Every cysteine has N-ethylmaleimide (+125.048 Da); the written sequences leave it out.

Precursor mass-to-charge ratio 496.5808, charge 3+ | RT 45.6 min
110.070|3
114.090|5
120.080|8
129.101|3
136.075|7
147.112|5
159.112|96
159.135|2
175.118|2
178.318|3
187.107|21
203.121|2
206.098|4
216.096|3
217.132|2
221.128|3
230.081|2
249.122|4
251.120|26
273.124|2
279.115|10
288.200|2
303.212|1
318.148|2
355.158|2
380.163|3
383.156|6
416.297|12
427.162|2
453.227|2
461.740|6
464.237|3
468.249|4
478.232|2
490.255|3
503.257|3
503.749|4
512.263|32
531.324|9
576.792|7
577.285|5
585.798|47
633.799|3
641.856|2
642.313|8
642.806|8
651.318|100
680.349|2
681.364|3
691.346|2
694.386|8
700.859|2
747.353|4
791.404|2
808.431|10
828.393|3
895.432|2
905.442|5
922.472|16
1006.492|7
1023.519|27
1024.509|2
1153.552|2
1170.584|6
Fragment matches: 147.11 y1 | 303.21 y2 | 416.30 y3 | 531.32 y4 | 694.39 y5 | 808.43 y6 | 922.47 y7 | 461.74 y7^2 | 1023.52 y8 | 512.26 y8^2 | 1170.58 y9 | 585.80 y9^2 | 651.32 y10^2 | 187.11 b2 | 318.15 b3 | 129.10 y1-H2O | 791.40 y6-NH3 | 905.44 y7-NH3 | 453.23 y7-NH3^2 | 1006.49 y8-NH3 | 503.26 y8-H2O^2 | 503.75 y8-NH3^2 | 1153.55 y9-NH3 | 576.79 y9-H2O^2 | 577.29 y9-NH3^2 | 642.31 y10-H2O^2 | 642.81 y10-NH3^2 | 159.11 a2 | 216.10 internal-TN | 221.13 internal-FT-CO | 249.12 internal-FT | 251.12 internal-MF-CO | 279.12 internal-MF | 380.16 internal-MFT | 120.08 imm(F) | 136.08 imm(Y)
Proposed sequence: SVMFTNNYDLRK 99%
Chemical formula: C65H102N18O20S | Calculated mass: 1486.7238 Da | Mass error: -2.2 ppm | Matched intensity: 87% | Bond coverage: 10 of 11 | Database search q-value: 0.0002

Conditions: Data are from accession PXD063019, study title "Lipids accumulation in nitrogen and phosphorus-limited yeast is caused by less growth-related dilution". Species listed for the study: Yarrowia lipolytica and Rhodotorula toruloides. Recorded for this sample: strain: IFO0880; material: cells; method: label-free data-dependent acquisition, Orbitrap Fusion Lumos. The digesting enzyme was trypsin. Method used for fragmentation: HCD.